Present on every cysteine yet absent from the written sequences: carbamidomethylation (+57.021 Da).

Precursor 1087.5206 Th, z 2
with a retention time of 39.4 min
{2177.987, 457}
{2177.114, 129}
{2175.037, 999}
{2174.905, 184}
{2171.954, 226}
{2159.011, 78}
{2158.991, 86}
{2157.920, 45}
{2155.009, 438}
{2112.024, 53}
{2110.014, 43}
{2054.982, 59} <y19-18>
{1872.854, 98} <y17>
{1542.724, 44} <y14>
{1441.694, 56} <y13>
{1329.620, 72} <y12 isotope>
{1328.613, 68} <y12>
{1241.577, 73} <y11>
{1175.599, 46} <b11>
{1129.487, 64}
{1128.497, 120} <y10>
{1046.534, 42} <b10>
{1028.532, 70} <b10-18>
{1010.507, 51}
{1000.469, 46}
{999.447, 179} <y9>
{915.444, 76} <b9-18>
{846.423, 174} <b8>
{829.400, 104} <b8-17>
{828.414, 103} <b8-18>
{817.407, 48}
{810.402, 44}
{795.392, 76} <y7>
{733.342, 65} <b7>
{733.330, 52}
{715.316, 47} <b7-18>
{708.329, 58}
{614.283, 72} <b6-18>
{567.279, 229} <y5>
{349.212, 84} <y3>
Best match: TTVTDNTLSLQ(deam)GM(ox)EVSMTTK
Est. probability: 99%
Runners-up: none close
Intensity explained: 39%
Backbone bonds with an ion: 10 of 19
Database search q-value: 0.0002
Observed mass: 2173.027 Da
Residues the ladder does not order: T1-V3, T4-N6, G12-M13, E14-V15, S16-M17, T18-K20

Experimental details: The specimen is from Chryseobacterium nematophagum. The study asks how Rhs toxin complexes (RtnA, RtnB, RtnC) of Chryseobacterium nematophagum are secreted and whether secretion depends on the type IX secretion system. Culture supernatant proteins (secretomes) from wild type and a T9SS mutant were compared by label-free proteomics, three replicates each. Experimental condition: material: culture supernatant (secreted proteins); time: overnight culture; extract: TCA precipitation. Protein digestion was performed with trypsin. These spectra were measured on timsTOF HT.